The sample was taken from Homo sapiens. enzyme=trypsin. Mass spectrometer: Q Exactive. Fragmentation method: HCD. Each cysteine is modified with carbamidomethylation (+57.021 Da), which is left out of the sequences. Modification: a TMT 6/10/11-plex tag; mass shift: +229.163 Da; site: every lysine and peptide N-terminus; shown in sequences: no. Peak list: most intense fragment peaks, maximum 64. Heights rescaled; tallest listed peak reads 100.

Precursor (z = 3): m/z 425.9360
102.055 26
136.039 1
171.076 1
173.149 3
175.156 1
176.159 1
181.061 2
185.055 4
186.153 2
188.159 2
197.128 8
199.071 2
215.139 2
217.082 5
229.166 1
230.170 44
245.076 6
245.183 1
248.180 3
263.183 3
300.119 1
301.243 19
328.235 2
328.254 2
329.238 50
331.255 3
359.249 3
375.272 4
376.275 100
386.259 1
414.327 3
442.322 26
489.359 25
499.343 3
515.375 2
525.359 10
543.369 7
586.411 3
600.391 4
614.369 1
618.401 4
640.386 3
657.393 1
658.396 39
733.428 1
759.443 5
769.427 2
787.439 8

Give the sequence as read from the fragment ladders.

The precursor ion (m/z 425.9360, charge 3+) has a neutral mass of 1274.786 Da.

With water plus a proton (19.018) as the starting point, the y ladder from the C-terminus reads:
y1 376.275: +357.257 = K(+229.16)
y2 489.359: +113.084 = L/I
y3 618.401: +129.042 = E
y4 733.428: +115.027 = D
Subtract the last y ion from the whole peptide (MH+): 542.37 = a gap (residues unknown)

Starting from a proton (1.007), the b series reads from the N-terminus:
b1 329.238: +328.231 = V with the terminal +229.16
b2 442.322: +113.084 = L/I
b3 543.369: +101.047 = T
b4 658.396: +115.027 = D
b5 787.439: +129.043 = E
Taking water and the last b ion from MH+ leaves 470.34 = possibly K(+229.16) + L/I (order not shown)

The match is VLTDELK (calculated mass 1274.785 Da). Note that the steps do not separate L from I.

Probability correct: 0.99
Peak labels: y1 = 376.28, y2 = 489.36, y2^2+ = 245.18, y3 = 618.40, y4 = 733.43, b1 = 329.24, b2 = 442.32, b3 = 543.37, b4 = 658.40, b5 = 787.44, y1-NH3 = 359.25, y3-H2O = 600.39, b3-H2O = 525.36, b4-H2O = 640.39, b5-H2O = 769.43, a1 = 301.24, a2 = 414.33, a3 = 515.38, a5 = 759.44, LT-H2O internal = 197.13, TD-H2O internal = 199.07, LT internal = 215.14, TD internal = 217.08, DE internal = 245.08, imm E = 102.06, intact tag = 230.17